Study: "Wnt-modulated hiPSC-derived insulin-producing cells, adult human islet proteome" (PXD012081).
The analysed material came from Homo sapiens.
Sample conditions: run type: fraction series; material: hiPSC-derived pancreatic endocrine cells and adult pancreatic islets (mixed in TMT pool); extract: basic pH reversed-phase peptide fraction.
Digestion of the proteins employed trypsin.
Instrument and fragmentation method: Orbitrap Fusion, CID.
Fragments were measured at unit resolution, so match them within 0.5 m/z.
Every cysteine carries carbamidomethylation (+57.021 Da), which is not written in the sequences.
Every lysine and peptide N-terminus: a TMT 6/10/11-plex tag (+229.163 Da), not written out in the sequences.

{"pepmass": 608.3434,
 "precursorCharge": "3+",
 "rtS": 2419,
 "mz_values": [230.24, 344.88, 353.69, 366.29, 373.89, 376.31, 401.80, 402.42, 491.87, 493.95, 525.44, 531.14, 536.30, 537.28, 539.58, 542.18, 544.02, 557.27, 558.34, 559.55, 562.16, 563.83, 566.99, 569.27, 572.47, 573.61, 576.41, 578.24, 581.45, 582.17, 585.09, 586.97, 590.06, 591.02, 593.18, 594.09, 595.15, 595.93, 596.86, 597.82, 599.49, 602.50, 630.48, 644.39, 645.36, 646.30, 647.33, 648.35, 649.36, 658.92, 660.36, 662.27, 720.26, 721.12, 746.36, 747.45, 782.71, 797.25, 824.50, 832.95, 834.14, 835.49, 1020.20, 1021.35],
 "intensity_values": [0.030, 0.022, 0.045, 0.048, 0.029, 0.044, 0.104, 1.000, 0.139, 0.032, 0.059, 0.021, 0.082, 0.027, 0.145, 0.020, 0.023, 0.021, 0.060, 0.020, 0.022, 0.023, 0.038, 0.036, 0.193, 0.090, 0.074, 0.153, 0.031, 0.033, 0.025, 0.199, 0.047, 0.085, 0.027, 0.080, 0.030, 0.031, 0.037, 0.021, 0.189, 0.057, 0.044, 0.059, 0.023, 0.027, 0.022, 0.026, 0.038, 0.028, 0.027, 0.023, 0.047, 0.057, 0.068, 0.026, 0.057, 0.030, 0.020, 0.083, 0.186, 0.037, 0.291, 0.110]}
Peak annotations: 536.30 (y(2) +CK); 649.36 (y(3) +I); 746.36 (y(4) +P); 1020.20 (y(7) +GGC); 402.42 (b(3)²⁺ +KTN(+0.98)); 539.58 (b(6)²⁺ +GGC); 644.39 (b(8)²⁺ +PI); 660.36 (a(2)); 537.28 (y(2) M+1); 747.45 (y(4) M+1); 1021.35 (y(7) M+1)
Leading candidate: KTN(+0.98)GGCPICK
Probability: 90%
Next best: n/a
Chemical formula: C69[13C]12H138N17[15N]3O22S2
Theoretical neutral mass: 1822.0050 Da
Error: +1.9 ppm
Explained intensity: 39%
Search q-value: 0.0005
From protein: Histone acetyltransferase p300 (EP300, Q09472)
Observed mass: 1822.008 Da